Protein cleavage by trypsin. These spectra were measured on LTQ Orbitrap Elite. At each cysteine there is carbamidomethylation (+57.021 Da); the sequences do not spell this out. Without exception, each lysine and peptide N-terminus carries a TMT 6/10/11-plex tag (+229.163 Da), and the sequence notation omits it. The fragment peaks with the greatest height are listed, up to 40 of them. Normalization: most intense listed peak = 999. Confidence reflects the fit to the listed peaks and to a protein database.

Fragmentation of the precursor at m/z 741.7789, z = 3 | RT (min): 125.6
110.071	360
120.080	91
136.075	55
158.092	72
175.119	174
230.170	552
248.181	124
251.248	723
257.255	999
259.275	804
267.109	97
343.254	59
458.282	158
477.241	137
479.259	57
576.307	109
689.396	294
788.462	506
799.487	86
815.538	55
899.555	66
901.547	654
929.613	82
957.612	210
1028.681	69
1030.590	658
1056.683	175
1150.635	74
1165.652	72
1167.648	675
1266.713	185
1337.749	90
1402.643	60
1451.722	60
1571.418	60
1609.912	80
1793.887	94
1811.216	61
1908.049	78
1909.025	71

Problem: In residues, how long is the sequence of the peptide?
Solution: 17 amino acid residues.

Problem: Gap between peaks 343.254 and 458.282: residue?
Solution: A gap of 115.028 fits aspartate (D), residue mass 115.027.

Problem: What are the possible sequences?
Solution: LDKAAVHEIVLVGGSTR (secure)

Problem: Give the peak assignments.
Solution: {"110.071": "H immonium", "158.092": "y1-NH3", "175.119": "y1", "230.170": "tag ion", "267.109": "int(HE)", "343.254": "b1", "458.282": "b2", "477.241": "y5", "479.259": "int(VHEI)", "576.307": "y6", "689.396": "y7", "788.462": "y8", "815.538": "b3", "901.547": "y9", "929.613": "a5", "957.612": "b5", "1028.681": "a6", "1030.590": "y10", "1056.683": "b6", "1167.648": "y11", "1266.713": "y12", "1337.749": "y13"}

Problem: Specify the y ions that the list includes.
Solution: y1, y5, y6, y7, y8, y9, y10, y11, y12 and y13.

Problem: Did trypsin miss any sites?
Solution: The count is 1, after K3.